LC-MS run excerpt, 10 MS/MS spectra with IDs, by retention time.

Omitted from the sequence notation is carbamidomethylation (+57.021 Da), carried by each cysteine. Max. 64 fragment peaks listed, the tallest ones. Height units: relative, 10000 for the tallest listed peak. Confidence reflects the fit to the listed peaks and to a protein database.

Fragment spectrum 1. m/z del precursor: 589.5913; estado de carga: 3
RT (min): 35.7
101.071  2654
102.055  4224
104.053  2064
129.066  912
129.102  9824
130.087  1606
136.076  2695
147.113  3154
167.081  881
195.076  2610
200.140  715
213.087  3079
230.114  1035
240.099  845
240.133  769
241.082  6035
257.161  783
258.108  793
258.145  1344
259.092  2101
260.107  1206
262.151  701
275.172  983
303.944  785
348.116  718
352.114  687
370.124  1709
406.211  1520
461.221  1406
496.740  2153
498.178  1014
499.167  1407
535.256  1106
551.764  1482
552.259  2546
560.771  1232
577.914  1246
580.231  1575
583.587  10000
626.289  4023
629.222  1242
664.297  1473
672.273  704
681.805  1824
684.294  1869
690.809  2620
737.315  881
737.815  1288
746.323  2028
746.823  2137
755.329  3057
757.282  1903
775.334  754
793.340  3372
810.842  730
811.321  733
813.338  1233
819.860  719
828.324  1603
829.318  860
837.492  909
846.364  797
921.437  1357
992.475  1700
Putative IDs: {"QEEEMQAKEEEMQK": "confident"}
Bond coverage: 13 of 13
Labelled peaks:
101.071  2654 "a1"
102.055  4224 "Imm-E"
104.053  2064 "Imm-M"
129.066  912 "?"
129.102  9824 "y1-H2O"
130.087  1606 "y1-NH3"
136.076  2695 "?"
147.113  3154 "y1"
167.081  881 "?"
195.076  2610 "?"
200.140  715 "AK internal"
213.087  3079 "?"
230.114  1035 "a2"
240.099  845 "b2-H2O"
240.133  769 "?"
241.082  6035 "b2-NH3"
257.161  783 "y2-H2O"
258.108  793 "b2"
258.145  1344 "y2-NH3"
259.092  2101 "EE internal"
260.107  1206 "MQ internal"
262.151  701 "?"
275.172  983 "y2"
303.944  785 "?"
348.116  718 "?"
352.114  687 "?"
370.124  1709 "b3-NH3"
406.211  1520 "y3"
461.221  1406 "y7 2+"
496.740  2153 "y8 2+"
498.178  1014 "b4-H2O"
499.167  1407 "b4-NH3"
535.256  1106 "y4"
551.764  1482 "y9-H2O 2+"
552.259  2546 "y9-NH3 2+"
560.771  1232 "y9 2+"
577.914  1246 "?"
580.231  1575 "?"
583.587  10000 "precursor-H2O 3+"
626.289  4023 "y10 2+"
629.222  1242 "b5-H2O"
664.297  1473 "y5"
672.273  704 "b11-H2O 2+"
681.805  1824 "y11-H2O 2+"
684.294  1869 "?"
690.809  2620 "y11 2+"
737.315  881 "?"
737.815  1288 "?"
746.323  2028 "y12-H2O 2+"
746.823  2137 "y12-NH3 2+"
755.329  3057 "y12 2+"
757.282  1903 "b6-H2O"
775.334  754 "y6-H2O"
793.340  3372 "y6"
810.842  730 "?"
811.321  733 "?"
813.338  1233 "?"
819.860  719 "y13 2+"
828.324  1603 "b7-H2O"
829.318  860 "?"
837.492  909 "?"
846.364  797 "?"
921.437  1357 "y7"
992.475  1700 "y8"

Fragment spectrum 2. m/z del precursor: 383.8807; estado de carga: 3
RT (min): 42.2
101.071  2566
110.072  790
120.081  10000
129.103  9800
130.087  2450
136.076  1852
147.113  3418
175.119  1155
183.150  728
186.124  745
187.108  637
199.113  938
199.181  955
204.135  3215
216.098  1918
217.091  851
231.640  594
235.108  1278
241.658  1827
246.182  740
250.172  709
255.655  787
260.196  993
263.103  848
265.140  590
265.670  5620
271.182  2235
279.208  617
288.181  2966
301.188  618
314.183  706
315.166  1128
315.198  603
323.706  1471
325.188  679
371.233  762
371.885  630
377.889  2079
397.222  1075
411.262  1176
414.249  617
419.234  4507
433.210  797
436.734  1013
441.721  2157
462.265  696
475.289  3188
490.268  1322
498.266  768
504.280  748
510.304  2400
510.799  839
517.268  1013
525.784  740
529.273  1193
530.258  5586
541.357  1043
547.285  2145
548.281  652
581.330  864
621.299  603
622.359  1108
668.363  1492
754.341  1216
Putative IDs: {"VKDFLQSQGK": "confident"}
Bond coverage: 5 of 9
Labelled peaks:
101.071  2566 "Imm-Q"
110.072  790 "?"
120.081  10000 "Imm-F"
129.103  9800 "y1-H2O"
130.087  2450 "y1-NH3"
136.076  1852 "?"
147.113  3418 "y1"
175.119  1155 "?"
183.150  728 "?"
186.124  745 "y2-H2O"
187.108  637 "y2-NH3"
199.113  938 "?"
199.181  955 "?"
204.135  3215 "y2"
216.098  1918 "?"
217.091  851 "?"
231.640  594 "?"
235.108  1278 "?"
241.658  1827 "?"
246.182  740 "?"
250.172  709 "?"
255.655  787 "?"
260.196  993 "?"
263.103  848 "?"
265.140  590 "y5-H2O 2+"
265.670  5620 "?"
271.182  2235 "?"
279.208  617 "?"
288.181  2966 "?"
301.188  618 "?"
314.183  706 "y3-H2O"
315.166  1128 "y3-NH3"
315.198  603 "?"
323.706  1471 "?"
325.188  679 "b3-H2O"
371.233  762 "?"
371.885  630 "?"
377.889  2079 "?"
397.222  1075 "?"
411.262  1176 "?"
414.249  617 "?"
419.234  4507 "?"
433.210  797 "?"
436.734  1013 "?"
441.721  2157 "?"
462.265  696 "?"
475.289  3188 "?"
490.268  1322 "b4"
498.266  768 "?"
504.280  748 "KDFL internal"
510.304  2400 "?"
510.799  839 "?"
517.268  1013 "y9-NH3 2+"
525.784  740 "y9 2+"
529.273  1193 "y5-H2O"
530.258  5586 "y5-NH3"
541.357  1043 "?"
547.285  2145 "y5"
548.281  652 "?"
581.330  864 "?"
621.299  603 "?"
622.359  1108 "?"
668.363  1492 "?"
754.341  1216 "?"

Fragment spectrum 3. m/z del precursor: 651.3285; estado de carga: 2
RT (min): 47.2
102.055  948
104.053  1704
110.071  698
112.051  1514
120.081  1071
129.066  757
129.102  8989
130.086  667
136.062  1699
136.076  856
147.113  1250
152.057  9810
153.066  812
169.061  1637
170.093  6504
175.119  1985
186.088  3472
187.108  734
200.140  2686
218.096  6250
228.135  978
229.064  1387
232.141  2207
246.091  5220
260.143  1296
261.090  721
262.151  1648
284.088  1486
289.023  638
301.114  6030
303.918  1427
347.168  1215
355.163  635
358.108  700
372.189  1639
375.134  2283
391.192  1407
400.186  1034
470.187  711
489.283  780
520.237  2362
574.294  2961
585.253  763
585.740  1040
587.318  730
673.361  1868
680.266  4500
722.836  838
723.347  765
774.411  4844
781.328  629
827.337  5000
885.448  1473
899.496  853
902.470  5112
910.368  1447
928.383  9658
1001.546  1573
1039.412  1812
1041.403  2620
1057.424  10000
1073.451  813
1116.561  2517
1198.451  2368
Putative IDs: {"GQDVQTVNIDGR": "confident"}
Bond coverage: 9 of 11
Labelled peaks:
102.055  948 "?"
104.053  1704 "?"
110.071  698 "?"
112.051  1514 "?"
120.081  1071 "?"
129.066  757 "?"
129.102  8989 "?"
130.086  667 "?"
136.062  1699 "?"
136.076  856 "?"
147.113  1250 "?"
152.057  9810 "?"
153.066  812 "?"
169.061  1637 "b2-NH3"
170.093  6504 "?"
175.119  1985 "y1"
186.088  3472 "b2"
187.108  734 "?"
200.140  2686 "?"
218.096  6250 "?"
228.135  978 "?"
229.064  1387 "?"
232.141  2207 "y2"
246.091  5220 "?"
260.143  1296 "?"
261.090  721 "?"
262.151  1648 "?"
284.088  1486 "b3-NH3"
289.023  638 "?"
301.114  6030 "b3"
303.918  1427 "?"
347.168  1215 "y3"
355.163  635 "?"
358.108  700 "?"
372.189  1639 "a4"
375.134  2283 "?"
391.192  1407 "?"
400.186  1034 "b4"
470.187  711 "?"
489.283  780 "?"
520.237  2362 "?"
574.294  2961 "y5"
585.253  763 "?"
585.740  1040 "?"
587.318  730 "?"
673.361  1868 "y6"
680.266  4500 "?"
722.836  838 "?"
723.347  765 "?"
774.411  4844 "y7"
781.328  629 "?"
827.337  5000 "?"
885.448  1473 "y8-NH3"
899.496  853 "?"
902.470  5112 "y8"
910.368  1447 "?"
928.383  9658 "?"
1001.546  1573 "y9"
1039.412  1812 "?"
1041.403  2620 "?"
1057.424  10000 "?"
1073.451  813 "?"
1116.561  2517 "y10"
1198.451  2368 "?"
Looks chimeric with: NMETFCEESR/2 at m/z 651.76, with 246.091 b2 | 262.151 y2 | 375.134 b3 | 391.192 y3 | 520.237 y4 | 680.266 y5 | 827.337 y6 | 928.383 y7 | 1057.424 y8

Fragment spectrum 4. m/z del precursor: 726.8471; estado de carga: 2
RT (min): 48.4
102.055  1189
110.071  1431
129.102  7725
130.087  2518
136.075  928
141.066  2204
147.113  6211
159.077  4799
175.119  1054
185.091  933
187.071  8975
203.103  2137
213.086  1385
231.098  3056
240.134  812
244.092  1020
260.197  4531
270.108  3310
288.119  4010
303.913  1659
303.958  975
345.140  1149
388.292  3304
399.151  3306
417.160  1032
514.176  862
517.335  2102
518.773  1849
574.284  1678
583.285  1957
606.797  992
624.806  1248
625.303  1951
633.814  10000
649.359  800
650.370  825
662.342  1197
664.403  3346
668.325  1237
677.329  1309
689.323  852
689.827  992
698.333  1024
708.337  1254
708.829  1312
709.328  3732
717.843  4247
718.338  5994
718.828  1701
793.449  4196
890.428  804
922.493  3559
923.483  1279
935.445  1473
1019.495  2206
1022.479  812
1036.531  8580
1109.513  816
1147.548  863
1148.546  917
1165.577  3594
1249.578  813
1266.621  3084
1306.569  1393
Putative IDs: {"GETENEEFEKLK": "confident"}
Bond coverage: 11 of 11
Labelled peaks:
102.055  1189 "Imm-E"
110.071  1431 "?"
129.102  7725 "y1-H2O"
130.087  2518 "y1-NH3"
136.075  928 "?"
141.066  2204 "?"
147.113  6211 "y1"
159.077  4799 "a2"
175.119  1054 "?"
185.091  933 "?"
187.071  8975 "b2"
203.103  2137 "ET-CO internal"
213.086  1385 "ET-H2O internal"
231.098  3056 "ET internal"
240.134  812 "?"
244.092  1020 "EN internal"
260.197  4531 "y2"
270.108  3310 "b3-H2O"
288.119  4010 "b3"
303.913  1659 "?"
303.958  975 "?"
345.140  1149 "TEN internal"
388.292  3304 "y3"
399.151  3306 "b4-H2O"
417.160  1032 "b4"
514.176  862 "b5-NH3"
517.335  2102 "y4"
518.773  1849 "y8 2+"
574.284  1678 "y9-H2O 2+"
583.285  1957 "y9 2+"
606.797  992 "?"
624.806  1248 "y10-H2O 2+"
625.303  1951 "y10-NH3 2+"
633.814  10000 "y10 2+"
649.359  800 "?"
650.370  825 "?"
662.342  1197 "?"
664.403  3346 "y5"
668.325  1237 "?"
677.329  1309 "?"
689.323  852 "?"
689.827  992 "y11-NH3 2+"
698.333  1024 "y11 2+"
708.337  1254 "?"
708.829  1312 "?"
709.328  3732 "?"
717.843  4247 "precursor-H2O 2+"
718.338  5994 "precursor-NH3 2+"
718.828  1701 "?"
793.449  4196 "y6"
890.428  804 "?"
922.493  3559 "y7"
923.483  1279 "?"
935.445  1473 "?"
1019.495  2206 "y8-NH3"
1022.479  812 "?"
1036.531  8580 "y8"
1109.513  816 "?"
1147.548  863 "?"
1148.546  917 "y9-NH3"
1165.577  3594 "y9"
1249.578  813 "?"
1266.621  3084 "y10"
1306.569  1393 "b11"

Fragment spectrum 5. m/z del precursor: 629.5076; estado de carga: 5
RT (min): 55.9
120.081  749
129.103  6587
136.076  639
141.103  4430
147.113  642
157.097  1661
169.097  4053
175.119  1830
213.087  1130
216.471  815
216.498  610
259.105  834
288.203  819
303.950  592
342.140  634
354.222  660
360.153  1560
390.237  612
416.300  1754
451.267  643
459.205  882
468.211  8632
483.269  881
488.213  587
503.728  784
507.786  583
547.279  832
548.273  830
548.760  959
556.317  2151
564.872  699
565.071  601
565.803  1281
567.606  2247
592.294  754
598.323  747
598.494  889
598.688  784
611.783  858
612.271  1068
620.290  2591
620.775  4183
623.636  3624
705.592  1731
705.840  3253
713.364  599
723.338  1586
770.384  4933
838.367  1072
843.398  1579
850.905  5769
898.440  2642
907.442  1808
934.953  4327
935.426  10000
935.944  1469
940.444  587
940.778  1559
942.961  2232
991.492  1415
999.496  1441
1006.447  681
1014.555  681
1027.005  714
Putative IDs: {"GVPAPGPAHSSPDVGRPTTAGDLAPDMSDKDK": "probable"}
Bond coverage: 9 of 31
Labelled peaks:
120.081  749 "?"
129.103  6587 "a2"
136.076  639 "?"
141.103  4430 "?"
147.113  642 "y1"
157.097  1661 "b2"
169.097  4053 "?"
175.119  1830 "?"
213.087  1130 "?"
216.471  815 "?"
216.498  610 "?"
259.105  834 "?"
288.203  819 "?"
303.950  592 "?"
342.140  634 "?"
354.222  660 "?"
360.153  1560 "?"
390.237  612 "y3"
416.300  1754 "?"
451.267  643 "?"
459.205  882 "y8-H2O 2+"
468.211  8632 "y8 2+"
483.269  881 "?"
488.213  587 "?"
503.728  784 "y9 2+"
507.786  583 "?"
547.279  832 "?"
548.273  830 "?"
548.760  959 "?"
556.317  2151 "?"
564.872  699 "?"
565.071  601 "?"
565.803  1281 "?"
567.606  2247 "?"
592.294  754 "y5"
598.323  747 "?"
598.494  889 "?"
598.688  784 "?"
611.783  858 "?"
612.271  1068 "?"
620.290  2591 "?"
620.775  4183 "?"
623.636  3624 "?"
705.592  1731 "?"
705.840  3253 "?"
713.364  599 "b23 3+"
723.338  1586 "y6"
770.384  4933 "?"
838.367  1072 "y7"
843.398  1579 "?"
850.905  5769 "?"
898.440  2642 "?"
907.442  1808 "?"
934.953  4327 "?"
935.426  10000 "y8"
935.944  1469 "?"
940.444  587 "y28 3+"
940.778  1559 "y28 3+ M+1"
942.961  2232 "?"
991.492  1415 "?"
999.496  1441 "?"
1006.447  681 "y9"
1014.555  681 "?"
1027.005  714 "?"
Looks chimeric with: SGNTQGDFYIR/2 at m/z 629.30, with 175.119 y1 | 259.105 b3 | 288.203 y2 | 360.153 b4 | 451.267 y3 | 488.213 b5 | 770.384 y6 | 898.440 y7 | 999.496 y8

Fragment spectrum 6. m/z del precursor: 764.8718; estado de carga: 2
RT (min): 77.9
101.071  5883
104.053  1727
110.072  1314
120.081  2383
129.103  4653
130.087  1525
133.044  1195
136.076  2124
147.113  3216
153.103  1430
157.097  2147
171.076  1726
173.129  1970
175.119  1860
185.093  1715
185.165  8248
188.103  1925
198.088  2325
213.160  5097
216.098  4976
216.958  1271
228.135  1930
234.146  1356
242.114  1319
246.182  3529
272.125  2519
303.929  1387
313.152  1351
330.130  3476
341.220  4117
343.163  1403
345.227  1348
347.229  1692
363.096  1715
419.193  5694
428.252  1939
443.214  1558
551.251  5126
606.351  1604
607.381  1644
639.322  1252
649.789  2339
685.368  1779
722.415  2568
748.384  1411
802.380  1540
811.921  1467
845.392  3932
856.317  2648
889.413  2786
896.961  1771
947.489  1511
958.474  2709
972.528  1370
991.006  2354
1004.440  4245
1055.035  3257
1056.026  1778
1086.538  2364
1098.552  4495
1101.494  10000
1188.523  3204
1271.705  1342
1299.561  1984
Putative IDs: {"DDVIQICGPADGIR": "probable"}
Bond coverage: 7 of 13
Labelled peaks:
101.071  5883 "Imm-Q"
104.053  1727 "?"
110.072  1314 "?"
120.081  2383 "?"
129.103  4653 "?"
130.087  1525 "?"
133.044  1195 "Imm-C(cam)"
136.076  2124 "?"
147.113  3216 "?"
153.103  1430 "?"
157.097  2147 "?"
171.076  1726 "?"
173.129  1970 "?"
175.119  1860 "y1"
185.093  1715 "?"
185.165  8248 "?"
188.103  1925 "?"
198.088  2325 "?"
213.160  5097 "?"
216.098  4976 "?"
216.958  1271 "?"
228.135  1930 "?"
234.146  1356 "?"
242.114  1319 "?"
246.182  3529 "?"
272.125  2519 "?"
303.929  1387 "?"
313.152  1351 "?"
330.130  3476 "b3"
341.220  4117 "?"
343.163  1403 "?"
345.227  1348 "y3"
347.229  1692 "?"
363.096  1715 "?"
419.193  5694 "?"
428.252  1939 "?"
443.214  1558 "b4"
551.251  5126 "?"
606.351  1604 "?"
607.381  1644 "?"
639.322  1252 "?"
649.789  2339 "?"
685.368  1779 "y7"
722.415  2568 "?"
748.384  1411 "?"
802.380  1540 "?"
811.921  1467 "?"
845.392  3932 "y8"
856.317  2648 "?"
889.413  2786 "?"
896.961  1771 "?"
947.489  1511 "?"
958.474  2709 "y9"
972.528  1370 "?"
991.006  2354 "?"
1004.440  4245 "?"
1055.035  3257 "?"
1056.026  1778 "?"
1086.538  2364 "y10"
1098.552  4495 "?"
1101.494  10000 "?"
1188.523  3204 "?"
1271.705  1342 "?"
1299.561  1984 "?"

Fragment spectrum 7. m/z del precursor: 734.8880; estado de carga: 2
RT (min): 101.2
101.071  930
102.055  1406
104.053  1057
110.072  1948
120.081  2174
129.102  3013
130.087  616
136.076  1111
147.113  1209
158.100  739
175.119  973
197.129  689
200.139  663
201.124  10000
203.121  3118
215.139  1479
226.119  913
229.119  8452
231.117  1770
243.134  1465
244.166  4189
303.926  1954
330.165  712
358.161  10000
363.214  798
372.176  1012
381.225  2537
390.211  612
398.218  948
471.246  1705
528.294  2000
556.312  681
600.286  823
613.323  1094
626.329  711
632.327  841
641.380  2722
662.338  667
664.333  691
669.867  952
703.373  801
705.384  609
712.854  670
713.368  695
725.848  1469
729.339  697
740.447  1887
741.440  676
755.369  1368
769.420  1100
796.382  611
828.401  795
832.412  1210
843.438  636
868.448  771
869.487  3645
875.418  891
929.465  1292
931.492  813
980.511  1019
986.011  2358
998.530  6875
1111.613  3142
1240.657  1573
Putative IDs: {"DLEIEEVLFHPK": "confident"}
Bond coverage: 10 of 11
Labelled peaks:
101.071  930 "?"
102.055  1406 "Imm-E"
104.053  1057 "?"
110.072  1948 "Imm-H"
120.081  2174 "Imm-F"
129.102  3013 "y1-H2O"
130.087  616 "y1-NH3"
136.076  1111 "?"
147.113  1209 "y1"
158.100  739 "?"
175.119  973 "?"
197.129  689 "?"
200.139  663 "?"
201.124  10000 "a2"
203.121  3118 "?"
215.139  1479 "LE-CO internal"
226.119  913 "?"
229.119  8452 "b2"
231.117  1770 "?"
243.134  1465 "LE internal"
244.166  4189 "y2"
303.926  1954 "?"
330.165  712 "a3"
358.161  10000 "b3"
363.214  798 "y3-H2O"
372.176  1012 "EIE internal"
381.225  2537 "y3"
390.211  612 "?"
398.218  948 "LFH internal"
471.246  1705 "b4"
528.294  2000 "y4"
556.312  681 "y9 2+"
600.286  823 "b5"
613.323  1094 "?"
626.329  711 "?"
632.327  841 "?"
641.380  2722 "y5"
662.338  667 "?"
664.333  691 "?"
669.867  952 "?"
703.373  801 "?"
705.384  609 "?"
712.854  670 "?"
713.368  695 "?"
725.848  1469 "?"
729.339  697 "?"
740.447  1887 "y6"
741.440  676 "?"
755.369  1368 "?"
769.420  1100 "?"
796.382  611 "?"
828.401  795 "b7"
832.412  1210 "?"
843.438  636 "?"
868.448  771 "?"
869.487  3645 "y7"
875.418  891 "?"
929.465  1292 "?"
931.492  813 "?"
980.511  1019 "?"
986.011  2358 "?"
998.530  6875 "y8"
1111.613  3142 "y9"
1240.657  1573 "y10"

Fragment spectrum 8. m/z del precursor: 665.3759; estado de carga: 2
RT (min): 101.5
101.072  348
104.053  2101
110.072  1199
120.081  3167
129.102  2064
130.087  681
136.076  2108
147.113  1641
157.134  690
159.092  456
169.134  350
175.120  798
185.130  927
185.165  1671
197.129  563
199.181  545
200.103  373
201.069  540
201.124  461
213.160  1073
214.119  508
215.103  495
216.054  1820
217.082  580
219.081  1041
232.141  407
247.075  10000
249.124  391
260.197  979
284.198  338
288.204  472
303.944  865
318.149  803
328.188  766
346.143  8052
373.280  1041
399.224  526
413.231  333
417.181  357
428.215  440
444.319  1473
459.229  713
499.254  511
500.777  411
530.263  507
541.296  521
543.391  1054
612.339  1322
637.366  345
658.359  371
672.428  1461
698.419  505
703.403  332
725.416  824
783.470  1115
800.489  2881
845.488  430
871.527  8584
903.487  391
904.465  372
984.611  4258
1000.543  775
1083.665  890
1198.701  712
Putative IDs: {"MDVLAQEVALLK": "confident"}
Bond coverage: 11 of 11
Labelled peaks:
101.072  348 "Imm-Q"
104.053  2101 "Imm-M"
110.072  1199 "?"
120.081  3167 "?"
129.102  2064 "y1-H2O"
130.087  681 "y1-NH3"
136.076  2108 "?"
147.113  1641 "y1"
157.134  690 "LA-CO internal"
159.092  456 "?"
169.134  350 "?"
175.120  798 "?"
185.130  927 "LA internal"
185.165  1671 "VL-CO internal"
197.129  563 "?"
199.181  545 "?"
200.103  373 "AQ internal"
201.069  540 "?"
201.124  461 "?"
213.160  1073 "VL internal"
214.119  508 "?"
215.103  495 "DV internal"
216.054  1820 "?"
217.082  580 "?"
219.081  1041 "a2"
232.141  407 "?"
247.075  10000 "b2"
249.124  391 "?"
260.197  979 "y2"
284.198  338 "VLA internal"
288.204  472 "?"
303.944  865 "?"
318.149  803 "a3"
328.188  766 "DVL internal"
346.143  8052 "b3"
373.280  1041 "y3"
399.224  526 "DVLA internal"
413.231  333 "?"
417.181  357 "?"
428.215  440 "AQEV internal"
444.319  1473 "y4"
459.229  713 "b4"
499.254  511 "?"
500.777  411 "?"
530.263  507 "b5"
541.296  521 "?"
543.391  1054 "y5"
612.339  1322 "?"
637.366  345 "?"
658.359  371 "?"
672.428  1461 "y6"
698.419  505 "?"
703.403  332 "?"
725.416  824 "?"
783.470  1115 "y7-NH3"
800.489  2881 "y7"
845.488  430 "?"
871.527  8584 "y8"
903.487  391 "?"
904.465  372 "?"
984.611  4258 "y9"
1000.543  775 "?"
1083.665  890 "y10"
1198.701  712 "y11"

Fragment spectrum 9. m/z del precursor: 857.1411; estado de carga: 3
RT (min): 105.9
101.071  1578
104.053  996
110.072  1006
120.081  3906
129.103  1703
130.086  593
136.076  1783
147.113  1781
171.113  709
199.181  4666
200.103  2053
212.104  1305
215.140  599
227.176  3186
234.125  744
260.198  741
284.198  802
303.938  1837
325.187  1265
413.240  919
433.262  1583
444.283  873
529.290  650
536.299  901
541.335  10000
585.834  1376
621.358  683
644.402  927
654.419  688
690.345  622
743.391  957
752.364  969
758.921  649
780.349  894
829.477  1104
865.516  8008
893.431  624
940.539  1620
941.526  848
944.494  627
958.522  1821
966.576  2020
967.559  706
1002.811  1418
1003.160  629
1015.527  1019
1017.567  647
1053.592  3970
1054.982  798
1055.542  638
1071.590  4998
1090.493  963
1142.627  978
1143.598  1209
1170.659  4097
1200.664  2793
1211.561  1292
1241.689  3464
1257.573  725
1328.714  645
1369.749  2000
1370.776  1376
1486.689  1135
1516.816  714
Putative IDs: {"LLTIDRDLMVAQFSTPNLPPSLK": "confident"}
Bond coverage: 14 of 22
Labelled peaks:
101.071  1578 "Imm-Q"
104.053  996 "Imm-M"
110.072  1006 "?"
120.081  3906 "Imm-F"
129.103  1703 "y1-H2O"
130.086  593 "y1-NH3"
136.076  1783 "?"
147.113  1781 "y1"
171.113  709 "VA internal"
199.181  4666 "a2"
200.103  2053 "AQ internal"
212.104  1305 "PN internal"
215.140  599 "LT internal"
227.176  3186 "b2"
234.125  744 "?"
260.198  741 "y2"
284.198  802 "?"
303.938  1837 "?"
325.187  1265 "PNL internal"
413.240  919 "?"
433.262  1583 "y8 2+"
444.283  873 "y4"
529.290  650 "?"
536.299  901 "b9 2+"
541.335  10000 "y5"
585.834  1376 "b10 2+"
621.358  683 "b11 2+"
644.402  927 "?"
654.419  688 "y6"
690.345  622 "?"
743.391  957 "?"
752.364  969 "?"
758.921  649 "b13 2+"
780.349  894 "?"
829.477  1104 "?"
865.516  8008 "y8"
893.431  624 "?"
940.539  1620 "b8"
941.526  848 "?"
944.494  627 "?"
958.522  1821 "?"
966.576  2020 "y9"
967.559  706 "?"
1002.811  1418 "?"
1003.160  629 "?"
1015.527  1019 "?"
1017.567  647 "?"
1053.592  3970 "y10"
1054.982  798 "?"
1055.542  638 "?"
1071.590  4998 "b9"
1090.493  963 "?"
1142.627  978 "?"
1143.598  1209 "?"
1170.659  4097 "b10"
1200.664  2793 "y11"
1211.561  1292 "?"
1241.689  3464 "b11"
1257.573  725 "?"
1328.714  645 "y12"
1369.749  2000 "b12"
1370.776  1376 "?"
1486.689  1135 "?"
1516.816  714 "b13"
Looks chimeric with: NFDSLISSNCTEELENAGVEVLK/3 at m/z 856.74, with 644.402 y6 | 690.345 b6 | 829.477 y8 | 958.522 y9

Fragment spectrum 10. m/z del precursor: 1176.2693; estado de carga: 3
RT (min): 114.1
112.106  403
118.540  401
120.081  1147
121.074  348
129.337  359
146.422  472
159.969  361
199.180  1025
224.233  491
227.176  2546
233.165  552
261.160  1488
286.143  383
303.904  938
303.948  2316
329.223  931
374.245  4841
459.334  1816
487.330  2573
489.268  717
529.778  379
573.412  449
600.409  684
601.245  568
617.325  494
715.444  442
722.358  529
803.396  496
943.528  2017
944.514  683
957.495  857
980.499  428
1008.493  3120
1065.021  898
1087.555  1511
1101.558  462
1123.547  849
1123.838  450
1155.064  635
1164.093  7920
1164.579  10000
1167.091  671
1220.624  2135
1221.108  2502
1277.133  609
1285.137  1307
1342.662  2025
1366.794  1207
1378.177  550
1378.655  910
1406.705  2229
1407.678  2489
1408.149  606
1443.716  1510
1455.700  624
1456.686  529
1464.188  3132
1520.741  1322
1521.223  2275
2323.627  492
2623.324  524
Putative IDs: {"LLFILDGADELPTLPSSEATPCKDPLEATSGLR": "probable"}
Bond coverage: 15 of 32
Labelled peaks:
112.106  403 "?"
118.540  401 "?"
120.081  1147 "Imm-F"
121.074  348 "?"
129.337  359 "?"
146.422  472 "?"
159.969  361 "?"
199.180  1025 "a2"
224.233  491 "?"
227.176  2546 "b2"
233.165  552 "LF-CO internal"
261.160  1488 "LF internal"
286.143  383 "?"
303.904  938 "?"
303.948  2316 "?"
329.223  931 "?"
374.245  4841 "b3"
459.334  1816 "a4"
487.330  2573 "b4"
489.268  717 "FILD internal"
529.778  379 "y10 2+"
573.412  449 "?"
600.409  684 "b5"
601.245  568 "?"
617.325  494 "?"
715.444  442 "b6"
722.358  529 "y13 2+"
803.396  496 "?"
943.528  2017 "y9"
944.514  683 "?"
957.495  857 "?"
980.499  428 "?"
1008.493  3120 "y19 2+"
1065.021  898 "y20 2+"
1087.555  1511 "b10"
1101.558  462 "?"
1123.547  849 "?"
1123.838  450 "?"
1155.064  635 "y22-H2O 2+"
1164.093  7920 "y22 2+"
1164.579  10000 "?"
1167.091  671 "?"
1220.624  2135 "y23 2+"
1221.108  2502 "?"
1277.133  609 "?"
1285.137  1307 "y24 2+"
1342.662  2025 "y25 2+"
1366.794  1207 "?"
1378.177  550 "y26 2+"
1378.655  910 "?"
1406.705  2229 "y27 2+"
1407.678  2489 "?"
1408.149  606 "?"
1443.716  1510 "y13"
1455.700  624 "y28-NH3 2+"
1456.686  529 "?"
1464.188  3132 "y28 2+"
1520.741  1322 "y29 2+"
1521.223  2275 "?"
2323.627  492 "?"
2623.324  524 "?"

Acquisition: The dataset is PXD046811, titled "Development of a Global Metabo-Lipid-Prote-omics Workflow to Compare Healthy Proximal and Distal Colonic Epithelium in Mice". The biological source of the sample is Mus musculus. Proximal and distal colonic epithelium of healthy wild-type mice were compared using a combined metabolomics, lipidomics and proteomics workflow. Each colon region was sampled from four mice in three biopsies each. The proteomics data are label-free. Recorded for this sample: genotype: wild type; health: healthy. Proteins were subjected to digestion with trypsin. Instrument: Q Exactive HF-X; fragmentation: HCD.